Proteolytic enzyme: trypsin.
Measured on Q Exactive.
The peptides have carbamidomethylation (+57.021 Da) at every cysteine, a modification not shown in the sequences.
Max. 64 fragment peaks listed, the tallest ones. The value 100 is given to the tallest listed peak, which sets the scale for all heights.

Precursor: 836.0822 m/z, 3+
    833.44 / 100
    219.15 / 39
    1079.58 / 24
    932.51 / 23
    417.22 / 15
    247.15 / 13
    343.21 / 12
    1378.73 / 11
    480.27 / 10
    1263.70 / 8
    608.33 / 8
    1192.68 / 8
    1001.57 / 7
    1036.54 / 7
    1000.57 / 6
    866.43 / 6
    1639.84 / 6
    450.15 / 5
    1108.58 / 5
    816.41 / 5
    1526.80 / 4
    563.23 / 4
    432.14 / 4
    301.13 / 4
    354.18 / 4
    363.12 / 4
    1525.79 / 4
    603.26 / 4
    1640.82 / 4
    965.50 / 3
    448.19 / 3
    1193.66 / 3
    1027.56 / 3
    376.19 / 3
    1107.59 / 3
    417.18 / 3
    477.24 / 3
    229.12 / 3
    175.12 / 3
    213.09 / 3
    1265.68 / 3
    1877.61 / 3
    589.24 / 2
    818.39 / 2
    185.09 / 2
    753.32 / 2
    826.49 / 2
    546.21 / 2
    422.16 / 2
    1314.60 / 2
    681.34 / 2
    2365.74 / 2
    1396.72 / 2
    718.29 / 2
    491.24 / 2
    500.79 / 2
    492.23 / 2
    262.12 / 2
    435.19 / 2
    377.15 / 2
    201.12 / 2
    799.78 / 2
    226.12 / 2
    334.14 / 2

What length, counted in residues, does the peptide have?
It has 21 residues.

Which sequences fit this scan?
FVETGFWNFDALFVPQQHPAR
Certainty: 99%

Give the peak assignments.
y1 175.12
VE-28 internal 201.12
a2 219.15
PQ internal 226.12
VE internal 229.12
b2 247.15
NF internal 262.12
WN internal 301.13
FDA internal 334.14
y3 343.21
PQQ internal 354.18
b3 376.19
NFD internal 377.15
y7^2 417.22
ETGF internal 435.19
b4 477.24
y4 480.27
PQQH internal 491.24
y5 608.33
b6 681.34
y7-17 816.41
y7 833.44
y8 932.51
y9 1079.58
y11 1263.70
b11 1314.60
y12 1378.73
y13 1525.79
y13 iso1 1526.80
y14 1639.84